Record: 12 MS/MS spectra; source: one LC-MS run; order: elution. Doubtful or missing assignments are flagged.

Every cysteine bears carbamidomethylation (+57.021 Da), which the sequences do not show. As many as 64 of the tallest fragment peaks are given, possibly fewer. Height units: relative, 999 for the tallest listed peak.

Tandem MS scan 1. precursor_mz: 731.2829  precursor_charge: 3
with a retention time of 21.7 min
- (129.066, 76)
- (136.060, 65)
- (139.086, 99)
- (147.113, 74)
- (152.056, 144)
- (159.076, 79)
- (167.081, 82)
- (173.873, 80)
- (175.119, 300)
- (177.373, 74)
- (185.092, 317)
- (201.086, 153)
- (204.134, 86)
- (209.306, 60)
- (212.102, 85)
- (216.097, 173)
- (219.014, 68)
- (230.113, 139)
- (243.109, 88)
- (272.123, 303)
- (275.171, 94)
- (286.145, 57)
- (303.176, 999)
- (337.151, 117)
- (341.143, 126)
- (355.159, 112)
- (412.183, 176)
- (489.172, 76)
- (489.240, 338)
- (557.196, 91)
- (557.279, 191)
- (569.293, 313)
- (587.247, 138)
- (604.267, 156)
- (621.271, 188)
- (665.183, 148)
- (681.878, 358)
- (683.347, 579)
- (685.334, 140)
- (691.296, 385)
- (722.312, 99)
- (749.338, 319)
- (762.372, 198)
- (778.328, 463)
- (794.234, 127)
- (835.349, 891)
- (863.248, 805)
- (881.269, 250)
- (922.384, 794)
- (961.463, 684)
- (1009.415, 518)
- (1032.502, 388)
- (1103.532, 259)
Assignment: QRS(+79.97)DDESPSTSSGSSDADQR - toss-up; QRSDDES(+79.97)PSTSSGSSDADQR - long shot
These differ only in where the modification sits.
Precursor neutral mass: 2190.827 Da
Explained peaks (top candidate): 175.119 y1 +R, 303.176 y2 +Q, 489.240 y4 +AD, 604.267 y5 +D, 691.296 y6 +S, 778.328 y7 +S, 835.349 y8 +G, 922.384 y9 +S, 1009.415 y10 +S, 337.151 y6-H2O++, 794.234 b6-NH3, 881.269 b7-NH3, 489.172 b8-H2O++, 167.081 internal SP-H2O, 185.092 internal SP, 272.123 internal SPS

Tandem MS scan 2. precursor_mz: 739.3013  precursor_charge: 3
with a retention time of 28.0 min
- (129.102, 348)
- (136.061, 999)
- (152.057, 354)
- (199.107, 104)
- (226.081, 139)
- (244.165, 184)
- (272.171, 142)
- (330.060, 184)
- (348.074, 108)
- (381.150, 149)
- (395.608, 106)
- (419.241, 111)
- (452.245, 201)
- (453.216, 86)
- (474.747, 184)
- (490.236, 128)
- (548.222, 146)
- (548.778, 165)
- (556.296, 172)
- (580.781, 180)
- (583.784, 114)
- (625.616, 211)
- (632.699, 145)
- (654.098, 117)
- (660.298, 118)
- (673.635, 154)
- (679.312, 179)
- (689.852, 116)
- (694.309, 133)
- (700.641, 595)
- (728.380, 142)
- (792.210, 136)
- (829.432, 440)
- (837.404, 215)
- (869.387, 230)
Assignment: ENHGQADHS(+79.97)PSM(+15.99)TATHFPR - very likely
Theoretical neutral mass: 2214.8902 Da
Precursor neutral mass: 2214.882 Da
Explained peaks: 272.171 y2 +PR, 419.241 y3 +F, 556.296 y4 +H, 728.380 y6 +AT, 829.432 y7 +T, 580.781 y10++ +PSM(+15.99), 381.150 b3 +ENH, 548.778 y10-CH4SO++, 869.387 y16-H3PO4++, 226.081 b2-H2O, 548.222 b5-H2O

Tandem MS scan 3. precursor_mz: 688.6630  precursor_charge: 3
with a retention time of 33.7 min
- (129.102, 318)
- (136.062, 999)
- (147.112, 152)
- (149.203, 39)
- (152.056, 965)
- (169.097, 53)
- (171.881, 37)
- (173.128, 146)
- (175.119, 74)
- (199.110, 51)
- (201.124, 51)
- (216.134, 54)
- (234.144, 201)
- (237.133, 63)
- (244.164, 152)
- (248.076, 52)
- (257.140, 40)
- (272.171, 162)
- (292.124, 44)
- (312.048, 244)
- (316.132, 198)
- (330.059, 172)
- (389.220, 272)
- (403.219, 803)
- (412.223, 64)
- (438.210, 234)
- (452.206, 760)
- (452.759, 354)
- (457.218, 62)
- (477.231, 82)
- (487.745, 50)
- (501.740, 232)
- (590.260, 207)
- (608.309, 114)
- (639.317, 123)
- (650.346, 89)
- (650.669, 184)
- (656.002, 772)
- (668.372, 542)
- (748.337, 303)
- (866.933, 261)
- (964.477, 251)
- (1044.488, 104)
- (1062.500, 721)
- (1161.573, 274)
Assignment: RLS(+79.97)ESLHVVDENKNESK - toss-up; RLSES(+79.97)LHVVDENKNESK - long shot
These differ only in where the modification sits.
Precursor neutral mass: 2062.967 Da
Explained peaks (top candidate): 147.112 y1 +K, 234.144 y2 +S, 477.231 y4 +NE, 1062.500 y9, 1161.573 y10 +V, 452.206 b7++, 501.740 b8++ +V, 129.102 y1-H2O, 216.134 y2-H2O, 1044.488 y9-H2O, 668.372 b6-H3PO4, 748.337 b6-H2O, 403.219 b7-H3PO4++, 866.933 b15-H3PO4++, 656.002 prec-H3PO4+++, 173.128 internal SL-CO, 201.124 internal SL, 237.133 internal HV

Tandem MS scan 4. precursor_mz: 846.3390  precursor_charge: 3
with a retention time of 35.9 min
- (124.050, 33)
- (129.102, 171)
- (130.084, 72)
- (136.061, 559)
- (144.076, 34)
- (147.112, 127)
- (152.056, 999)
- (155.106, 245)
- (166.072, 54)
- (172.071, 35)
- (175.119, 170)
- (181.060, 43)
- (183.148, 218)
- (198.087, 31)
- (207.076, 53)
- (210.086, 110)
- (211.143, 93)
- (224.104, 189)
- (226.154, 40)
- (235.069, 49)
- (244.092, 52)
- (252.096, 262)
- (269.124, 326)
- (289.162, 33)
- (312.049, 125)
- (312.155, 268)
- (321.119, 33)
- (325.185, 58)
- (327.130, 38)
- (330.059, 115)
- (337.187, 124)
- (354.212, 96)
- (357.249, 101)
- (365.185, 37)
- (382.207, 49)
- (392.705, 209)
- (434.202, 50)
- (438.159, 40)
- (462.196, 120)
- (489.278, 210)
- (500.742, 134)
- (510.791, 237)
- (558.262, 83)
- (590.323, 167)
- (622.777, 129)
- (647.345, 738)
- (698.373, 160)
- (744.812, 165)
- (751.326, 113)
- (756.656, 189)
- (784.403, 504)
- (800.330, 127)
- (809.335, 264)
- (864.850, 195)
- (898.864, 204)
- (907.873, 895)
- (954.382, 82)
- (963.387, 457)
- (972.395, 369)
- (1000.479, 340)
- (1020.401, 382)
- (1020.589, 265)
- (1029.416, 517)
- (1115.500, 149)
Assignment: NGPLNES(+79.97)QEDEEDSEHGTSLNR - near certain
Theoretical neutral mass: 2535.9987 Da
Precursor neutral mass: 2535.995 Da
Explained peaks: 175.119 y1 +R, 289.162 y2 +N, 489.278 y4 +SL, 590.323 y5 +T, 647.345 y6 +G, 784.403 y7 +H, 392.705 y7++, 1000.479 y9 +SE, 500.742 y9++, 1115.500 y10 +D, 622.777 y11++ +E, 744.812 y13++ +DE, 809.335 y14++ +E, 172.071 b2 +NG, 269.124 b3 +P, 382.207 b4 +L, 800.330 y14-H2O++, 864.850 y15-NH3++, 907.873 y16-H3PO4++, 972.395 y17-H3PO4++, 1029.416 y18-H3PO4++, 252.096 b3-NH3, 144.076 a2, 354.212 a4, 183.148 internal PL-CO, 211.143 internal PL, 244.092 internal NE, 325.185 internal PLN

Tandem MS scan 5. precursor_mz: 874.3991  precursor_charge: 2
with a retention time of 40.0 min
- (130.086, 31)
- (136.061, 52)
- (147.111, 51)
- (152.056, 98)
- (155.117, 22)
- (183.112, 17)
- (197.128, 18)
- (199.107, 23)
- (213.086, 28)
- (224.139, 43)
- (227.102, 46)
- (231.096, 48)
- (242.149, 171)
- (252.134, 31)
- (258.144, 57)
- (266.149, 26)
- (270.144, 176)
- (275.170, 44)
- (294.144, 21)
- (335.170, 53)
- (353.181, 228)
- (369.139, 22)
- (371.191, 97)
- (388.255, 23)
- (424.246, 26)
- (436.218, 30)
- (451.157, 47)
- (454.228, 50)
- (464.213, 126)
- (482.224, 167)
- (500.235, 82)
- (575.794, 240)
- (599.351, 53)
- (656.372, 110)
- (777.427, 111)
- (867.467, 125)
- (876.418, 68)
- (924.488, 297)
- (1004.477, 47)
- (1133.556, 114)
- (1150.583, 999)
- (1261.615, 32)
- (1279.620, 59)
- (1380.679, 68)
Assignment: SS(+79.97)ITEPEGPNGPNIQK - toss-up; S(+79.97)SITEPEGPNGPNIQK - toss-up
These differ only in where the modification sits.
Precursor neutral mass: 1746.784 Da
Explained peaks (top candidate): 147.111 y1 +K, 275.170 y2 +Q, 388.255 y3 +I, 599.351 y5 +PN, 656.372 y6 +G, 867.467 y8 +PN, 924.488 y9 +G, 1150.583 y11 +PE, 575.794 y11++, 1279.620 y12 +E, 1380.679 y13 +T, 130.086 y1-NH3, 258.144 y2-NH3, 1133.556 y11-NH3, 1261.615 y12-H2O, 270.144 b3-H3PO4, 371.191 b4-H3PO4, 451.157 b4-H2O, 500.235 b5-H3PO4, 199.107 internal EP-CO, 213.086 internal TE-H2O, 227.102 internal EP, 231.096 internal TE, 242.149 internal IQ

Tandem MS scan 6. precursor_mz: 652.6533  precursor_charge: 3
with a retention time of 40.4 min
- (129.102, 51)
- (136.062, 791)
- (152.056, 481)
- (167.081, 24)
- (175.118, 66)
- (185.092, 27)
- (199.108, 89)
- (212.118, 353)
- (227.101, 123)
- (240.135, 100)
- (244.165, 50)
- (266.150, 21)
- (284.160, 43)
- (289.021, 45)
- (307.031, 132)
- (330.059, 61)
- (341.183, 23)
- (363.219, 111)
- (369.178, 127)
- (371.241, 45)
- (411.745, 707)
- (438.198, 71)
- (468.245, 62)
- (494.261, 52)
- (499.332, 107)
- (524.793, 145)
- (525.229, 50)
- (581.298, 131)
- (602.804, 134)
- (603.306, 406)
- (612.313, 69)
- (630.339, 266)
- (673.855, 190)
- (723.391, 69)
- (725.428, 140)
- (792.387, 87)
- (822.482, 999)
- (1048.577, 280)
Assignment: TS(+79.97)LEVSPNPEPPEKPVR - toss-up; T(+79.97)SLEVSPNPEPPEKPVR - toss-up
These differ only in where the modification sits.
Precursor neutral mass: 1954.938 Da
Explained peaks (top candidate): 175.118 y1 +R, 371.241 y3 +PV, 499.332 y4 +K, 725.428 y6 +PE, 363.219 y6++, 822.482 y7 +P, 411.745 y7++, 1048.577 y9 +PE, 524.793 y9++, 630.339 y11++ +PN, 673.855 y12++ +S, 723.391 y13++ +V, 284.160 b3-H3PO4, 167.081 internal SP-H2O, 185.092 internal SP, 199.108 internal PE-CO, 227.101 internal PE, 438.198 internal PNPE

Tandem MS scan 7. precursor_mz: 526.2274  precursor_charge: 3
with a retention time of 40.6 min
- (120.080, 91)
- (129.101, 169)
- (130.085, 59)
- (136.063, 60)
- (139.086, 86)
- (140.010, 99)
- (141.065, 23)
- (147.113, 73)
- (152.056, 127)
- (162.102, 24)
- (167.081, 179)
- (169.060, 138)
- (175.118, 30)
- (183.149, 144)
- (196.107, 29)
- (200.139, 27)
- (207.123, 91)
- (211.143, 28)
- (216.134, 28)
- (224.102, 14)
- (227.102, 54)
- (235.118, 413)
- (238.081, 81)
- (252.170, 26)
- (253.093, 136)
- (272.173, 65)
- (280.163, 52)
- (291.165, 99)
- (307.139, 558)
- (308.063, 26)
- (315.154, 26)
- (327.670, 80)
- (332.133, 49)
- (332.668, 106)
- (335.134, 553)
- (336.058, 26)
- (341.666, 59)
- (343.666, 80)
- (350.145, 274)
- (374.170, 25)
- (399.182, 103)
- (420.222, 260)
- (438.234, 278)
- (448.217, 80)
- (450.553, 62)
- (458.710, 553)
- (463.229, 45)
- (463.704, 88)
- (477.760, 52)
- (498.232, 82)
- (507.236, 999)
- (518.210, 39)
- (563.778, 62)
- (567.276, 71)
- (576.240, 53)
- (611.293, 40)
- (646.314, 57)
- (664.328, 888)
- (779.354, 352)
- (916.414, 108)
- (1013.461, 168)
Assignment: EGS(+79.97)PIPHDPEFGSK - near certain
Theoretical neutral mass: 1575.6607 Da
Precursor neutral mass: 1575.660 Da
Explained peaks: 147.113 y1 +K, 291.165 y3 +GS, 438.234 y4 +F, 567.276 y5 +E, 664.328 y6 +P, 332.668 y6++, 779.354 y7 +D, 916.414 y8 +H, 458.710 y8++, 1013.461 y9 +P, 507.236 y9++, 563.778 y10++ +I, 129.101 y1-H2O, 130.085 y1-NH3, 216.134 y2-H2O, 420.222 y4-H2O, 646.314 y6-H2O, 498.232 y9-H2O++, 169.060 b2-H2O, 336.058 b3-H2O, 183.149 internal PI-CO, 207.123 internal PH-CO, 211.143 internal PI, 227.102 internal PE, 235.118 internal PH, 253.093 internal HD, 350.145 internal PHD, 374.170 internal PEF, 463.229 internal IPHD, 576.240 internal PHDPE, 120.080 Imm-F

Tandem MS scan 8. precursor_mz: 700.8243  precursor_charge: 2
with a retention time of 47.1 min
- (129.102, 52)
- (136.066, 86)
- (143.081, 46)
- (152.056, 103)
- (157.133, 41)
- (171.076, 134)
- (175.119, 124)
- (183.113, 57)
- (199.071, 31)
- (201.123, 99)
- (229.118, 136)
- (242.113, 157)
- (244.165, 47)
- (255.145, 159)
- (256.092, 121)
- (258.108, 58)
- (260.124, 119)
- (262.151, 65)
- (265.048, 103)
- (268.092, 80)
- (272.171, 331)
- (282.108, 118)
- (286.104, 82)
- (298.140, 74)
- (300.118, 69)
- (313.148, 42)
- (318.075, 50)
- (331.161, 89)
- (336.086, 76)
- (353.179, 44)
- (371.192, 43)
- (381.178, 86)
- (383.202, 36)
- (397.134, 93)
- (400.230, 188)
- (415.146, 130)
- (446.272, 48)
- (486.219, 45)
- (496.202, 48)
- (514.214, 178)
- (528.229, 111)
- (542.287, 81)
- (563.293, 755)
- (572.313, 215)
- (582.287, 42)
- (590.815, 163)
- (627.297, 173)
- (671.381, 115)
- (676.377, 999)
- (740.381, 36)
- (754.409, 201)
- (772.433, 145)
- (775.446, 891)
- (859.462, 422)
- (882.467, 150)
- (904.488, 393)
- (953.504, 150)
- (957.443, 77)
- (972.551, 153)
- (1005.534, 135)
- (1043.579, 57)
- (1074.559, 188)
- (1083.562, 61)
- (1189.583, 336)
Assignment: IDS(+79.97)TEVIYQPR - near certain
Theoretical neutral mass: 1399.6385 Da
Precursor neutral mass: 1399.634 Da
Explained peaks: 175.119 y1 +R, 272.171 y2 +P, 400.230 y3 +Q, 563.293 y4 +Y, 676.377 y5 +I, 775.446 y6 +V, 904.488 y7 +E, 1005.534 y8 +T, 229.118 b2 +ID, 255.145 y2-NH3, 383.202 y3-NH3, 1074.559 y9-H3PO4, 1189.583 y10-H3PO4, 298.140 b3-H3PO4, 528.229 b5-H3PO4, 627.297 b6-H3PO4, 740.381 b7-H3PO4, 201.123 a2

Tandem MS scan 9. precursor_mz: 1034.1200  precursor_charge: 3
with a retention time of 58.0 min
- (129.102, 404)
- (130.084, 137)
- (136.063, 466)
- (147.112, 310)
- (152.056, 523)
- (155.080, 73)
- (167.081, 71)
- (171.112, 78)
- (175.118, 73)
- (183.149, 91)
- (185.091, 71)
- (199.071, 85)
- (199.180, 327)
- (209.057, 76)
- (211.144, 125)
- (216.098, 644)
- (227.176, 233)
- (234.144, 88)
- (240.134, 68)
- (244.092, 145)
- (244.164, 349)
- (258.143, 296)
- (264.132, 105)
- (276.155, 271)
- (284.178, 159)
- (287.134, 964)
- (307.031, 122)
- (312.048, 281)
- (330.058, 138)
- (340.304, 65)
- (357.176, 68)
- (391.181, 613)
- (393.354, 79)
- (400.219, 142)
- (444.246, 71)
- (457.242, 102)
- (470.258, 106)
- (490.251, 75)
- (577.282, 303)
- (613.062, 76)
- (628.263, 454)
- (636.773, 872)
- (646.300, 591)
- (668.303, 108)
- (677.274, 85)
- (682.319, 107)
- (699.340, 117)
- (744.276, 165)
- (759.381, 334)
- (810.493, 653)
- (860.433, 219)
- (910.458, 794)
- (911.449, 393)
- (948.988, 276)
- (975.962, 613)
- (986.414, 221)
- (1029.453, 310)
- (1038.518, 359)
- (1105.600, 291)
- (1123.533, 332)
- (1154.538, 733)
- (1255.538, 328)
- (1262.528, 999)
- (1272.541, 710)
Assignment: SQALGNQNSENEILLEGDDDTLSS(+79.97)VDEK - toss-up; SQALGNQNSENEILLEGDDDTLS(+79.97)SVDEK - toss-up
These differ only in where the modification sits.
Precursor neutral mass: 3099.338 Da
Explained peaks (top candidate): 147.112 y1 +K, 276.155 y2 +E, 391.181 y3 +D, 490.251 y4 +V, 744.276 y6 +SS(+79.97), 216.098 b2 +SQ, 287.134 b3 +A, 400.219 b4 +L, 457.242 b5 +G, 699.340 b7 +NQ, 1029.453 b10 +NSE, 1272.541 b12 +NE, 129.102 y1-H2O, 130.084 y1-NH3, 258.143 y2-H2O, 646.300 y6-H3PO4, 759.381 y7-H3PO4, 860.433 y8-H3PO4, 1262.528 y12-H3PO4, 199.071 b2-NH3, 682.319 b7-NH3, 171.112 internal LG, 199.180 internal IL-CO, 227.176 internal IL, 244.092 internal EN, 357.176 internal NEI, 470.258 internal NEIL

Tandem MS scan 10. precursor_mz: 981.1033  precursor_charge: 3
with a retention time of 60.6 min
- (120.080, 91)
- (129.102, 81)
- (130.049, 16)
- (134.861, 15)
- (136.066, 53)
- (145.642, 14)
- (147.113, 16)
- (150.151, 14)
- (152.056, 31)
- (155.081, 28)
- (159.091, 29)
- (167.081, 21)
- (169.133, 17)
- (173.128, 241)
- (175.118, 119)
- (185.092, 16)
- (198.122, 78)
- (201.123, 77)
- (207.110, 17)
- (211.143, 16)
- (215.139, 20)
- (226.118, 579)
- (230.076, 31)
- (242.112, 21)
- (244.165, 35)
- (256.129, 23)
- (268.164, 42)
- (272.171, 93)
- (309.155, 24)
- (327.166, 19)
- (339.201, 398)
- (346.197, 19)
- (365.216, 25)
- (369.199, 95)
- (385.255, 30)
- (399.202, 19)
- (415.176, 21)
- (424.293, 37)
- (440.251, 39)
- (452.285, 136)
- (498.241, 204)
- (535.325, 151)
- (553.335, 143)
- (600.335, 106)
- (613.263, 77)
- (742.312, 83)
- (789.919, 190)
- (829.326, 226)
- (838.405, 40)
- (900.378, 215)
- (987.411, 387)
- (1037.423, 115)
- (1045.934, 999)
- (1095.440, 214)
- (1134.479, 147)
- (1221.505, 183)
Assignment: TVPQLLTPGLMGES(+79.97)SESFSASEDEGHR - toss-up; TVPQLLTPGLMGESS(+79.97)ESFSASEDEGHR - long shot
These differ only in where the modification sits.
Precursor neutral mass: 2940.288 Da
Explained peaks (top candidate): 175.118 y1 +R, 369.199 y3 +GH, 498.241 y4 +E, 613.263 y5 +D, 742.312 y6 +E, 415.176 y7++ +S, 900.378 y8 +A, 987.411 y9 +S, 1134.479 y10 +F, 1221.505 y11 +S, 201.123 b2 +TV, 1045.934 y20-H3PO4++, 173.128 a2, 155.081 internal PG, 198.122 internal PQ-CO, 215.139 internal LT, 226.118 internal PQ, 256.129 internal TPG, 268.164 internal PGL, 339.201 internal PQL, 399.202 internal PGLM, 452.285 internal PQLL, 553.335 internal PQLLT, 120.080 Imm-F

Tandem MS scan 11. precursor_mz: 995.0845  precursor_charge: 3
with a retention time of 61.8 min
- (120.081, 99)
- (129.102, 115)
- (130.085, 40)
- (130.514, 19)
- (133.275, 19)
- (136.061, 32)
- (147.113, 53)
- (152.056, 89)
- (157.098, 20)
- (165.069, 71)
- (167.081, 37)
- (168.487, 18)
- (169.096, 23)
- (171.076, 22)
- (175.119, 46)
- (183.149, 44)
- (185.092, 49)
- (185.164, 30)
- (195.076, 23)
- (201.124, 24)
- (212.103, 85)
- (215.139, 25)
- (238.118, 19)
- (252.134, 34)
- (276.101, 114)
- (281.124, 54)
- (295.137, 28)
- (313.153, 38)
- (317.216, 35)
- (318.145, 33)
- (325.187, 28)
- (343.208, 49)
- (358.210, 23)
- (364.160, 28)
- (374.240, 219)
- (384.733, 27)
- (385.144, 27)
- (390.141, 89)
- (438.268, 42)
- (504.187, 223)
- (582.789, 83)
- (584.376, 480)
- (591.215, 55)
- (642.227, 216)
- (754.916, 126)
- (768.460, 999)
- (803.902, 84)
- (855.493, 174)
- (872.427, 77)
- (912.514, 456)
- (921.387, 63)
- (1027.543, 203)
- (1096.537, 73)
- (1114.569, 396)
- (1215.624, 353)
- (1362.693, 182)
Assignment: M(+15.99)QNNSS(+79.97)PSIS(+79.97)PNTSFTSDGSPSPLGGIK - toss-up; M(+15.99)QNNSS(+79.97)PSISPNTS(+79.97)FTSDGSPSPLGGIK - long shot; M(+15.99)QNNSS(+79.97)PSISPNT(+79.97)SFTSDGSPSPLGGIK - long shot; M(+15.99)QNNSSPS(+79.97)IS(+79.97)PNTSFTSDGSPSPLGGIK - long shot
These differ only in where the modification sits.
Precursor neutral mass: 2982.232 Da
Explained peaks (top candidate): 147.113 y1 +K, 317.216 y3 +GI, 374.240 y4 +G, 584.376 y6 +PL, 768.460 y8 +PS, 384.733 y8++, 855.493 y9 +S, 912.514 y10 +G, 1027.543 y11 +D, 1114.569 y12 +S, 1215.624 y13 +T, 1362.693 y14 +F, 276.101 b2 +M(+15.99)Q, 390.141 b3 +N, 504.187 b4 +N, 591.215 b5 +S, 129.102 y1-H2O, 130.085 y1-NH3, 872.427 y18-H2O++, 212.103 b2-CH4SO, 157.098 internal PS-CO, 167.081 internal PS-H2O, 185.092 internal PS, 201.124 internal SI, 295.137 internal PNT-H2O, 313.153 internal PNT, 325.187 internal PLGG, 438.268 internal PLGGI, 120.081 Imm-F

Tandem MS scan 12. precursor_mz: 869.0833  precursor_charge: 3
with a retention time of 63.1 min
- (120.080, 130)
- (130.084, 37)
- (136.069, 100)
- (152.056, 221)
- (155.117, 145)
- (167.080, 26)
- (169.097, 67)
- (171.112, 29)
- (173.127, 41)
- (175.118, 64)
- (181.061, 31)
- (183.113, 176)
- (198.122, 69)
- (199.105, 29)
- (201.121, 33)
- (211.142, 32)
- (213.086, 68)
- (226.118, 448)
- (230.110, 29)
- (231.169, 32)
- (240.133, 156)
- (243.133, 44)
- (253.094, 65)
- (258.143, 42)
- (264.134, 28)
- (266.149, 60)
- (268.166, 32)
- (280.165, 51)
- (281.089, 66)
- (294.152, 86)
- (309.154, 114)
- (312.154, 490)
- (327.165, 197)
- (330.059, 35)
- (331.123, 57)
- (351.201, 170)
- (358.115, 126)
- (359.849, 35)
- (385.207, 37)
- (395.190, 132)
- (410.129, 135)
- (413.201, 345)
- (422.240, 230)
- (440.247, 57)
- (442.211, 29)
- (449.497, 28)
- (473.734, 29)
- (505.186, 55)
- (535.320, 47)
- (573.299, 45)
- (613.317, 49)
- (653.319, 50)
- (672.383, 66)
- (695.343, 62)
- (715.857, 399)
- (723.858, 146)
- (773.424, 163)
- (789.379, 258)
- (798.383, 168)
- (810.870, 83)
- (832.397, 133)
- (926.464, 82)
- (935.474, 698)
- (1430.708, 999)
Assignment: S(+79.97)LETPQPAASLPDNTMVTHLFQK - very likely
Theoretical neutral mass: 2604.2295 Da
Precursor neutral mass: 2604.228 Da
Explained peaks: 422.240 y3 +FQK, 535.320 y4 +L, 268.166 y4++, 672.383 y5 +H, 773.424 y6 +T, 1430.708 y12, 715.857 y12++, 935.474 y17++, 281.089 b2 +S(+79.97)L, 410.129 b3 +E, 130.084 y1-NH3, 258.143 y2-NH3, 926.464 y17-H2O++, 183.113 b2-H3PO4, 312.154 b3-H3PO4, 413.201 b4-H3PO4, 253.094 a2, 169.097 internal PA, 173.127 internal SL-CO, 198.122 internal PQ-CO, 201.121 internal SL, 211.142 internal LP, 213.086 internal PD, 226.118 internal PQ, 240.133 internal PAA, 243.133 internal LE, 309.154 internal TPQ-H2O, 327.165 internal TPQ, 331.123 internal DNT, 440.247 internal PAASL, 120.080 Imm-F

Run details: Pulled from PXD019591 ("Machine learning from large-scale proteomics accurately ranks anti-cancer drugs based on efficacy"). The material is from Homo sapiens. Sample details: material: cancer cell line. Digestion of the proteins employed trypsin. Measured on Q Exactive Plus.